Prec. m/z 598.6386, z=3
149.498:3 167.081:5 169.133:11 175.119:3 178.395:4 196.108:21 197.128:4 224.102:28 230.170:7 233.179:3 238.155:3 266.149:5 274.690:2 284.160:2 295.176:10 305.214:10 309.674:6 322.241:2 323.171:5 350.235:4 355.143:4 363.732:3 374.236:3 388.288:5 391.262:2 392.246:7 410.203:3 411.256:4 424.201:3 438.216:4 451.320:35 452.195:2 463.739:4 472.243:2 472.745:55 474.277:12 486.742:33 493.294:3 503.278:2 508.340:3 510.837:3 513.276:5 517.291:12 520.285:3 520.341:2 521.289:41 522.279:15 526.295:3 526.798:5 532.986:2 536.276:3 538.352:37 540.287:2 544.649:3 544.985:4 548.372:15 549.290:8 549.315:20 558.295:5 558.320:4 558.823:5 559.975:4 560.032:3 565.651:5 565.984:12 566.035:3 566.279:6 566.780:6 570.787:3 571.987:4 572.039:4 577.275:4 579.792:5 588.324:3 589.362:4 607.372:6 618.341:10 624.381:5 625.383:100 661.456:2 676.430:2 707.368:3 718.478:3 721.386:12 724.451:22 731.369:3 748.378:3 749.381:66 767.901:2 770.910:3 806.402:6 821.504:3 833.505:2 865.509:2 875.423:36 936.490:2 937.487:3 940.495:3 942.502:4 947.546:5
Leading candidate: [TMTpro]-SEPMGS[Phospho]PVSSK[TMTpro]
Confidence: high
PTMs: a TMTpro tag on the N-terminus, phosphorylation on S6 and a TMTpro tag on K11
Formula: C61[13C]14H127N14[15N]4O27PS
Theoretical neutral mass: 1792.8927 Da
Explained intensity: 51%
Bonds covered: 10 of 10
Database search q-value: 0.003
Measured neutral mass: 1792.894 Da
Explained peaks:
169.13	int(PV-CO)
197.13	int(PV)
266.15	int(PVS-H2O)
284.16	int(PVS)
305.21	tag ion
392.25	b1
411.26	y5^2
451.32	y1
474.28	y7-H3PO4^2
493.29	a2
503.28	b2-H2O
520.34	y2-H2O
521.29	b2
538.35	y2
565.98	precursor-H3PO4^3
588.32	y9-H3PO4^2
607.37	y3-H2O
618.34	b3
625.38	y3
721.39	a4
724.45	y4
731.37	b4-H2O
749.38	b4
806.40	b5
821.50	y5
875.42	b6-H3PO4
947.55	y7-H3PO4

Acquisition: Taxonomy: Homo sapiens. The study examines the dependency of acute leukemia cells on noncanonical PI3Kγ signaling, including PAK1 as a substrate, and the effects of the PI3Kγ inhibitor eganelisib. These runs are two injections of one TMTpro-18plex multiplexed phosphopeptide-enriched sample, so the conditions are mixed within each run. Experimental condition: extract: phosphopeptide enrichment (Fe-NTA). Proteolysis: trypsin. The fragmentation method was HCD, and the measurements were made on Orbitrap Fusion Lumos.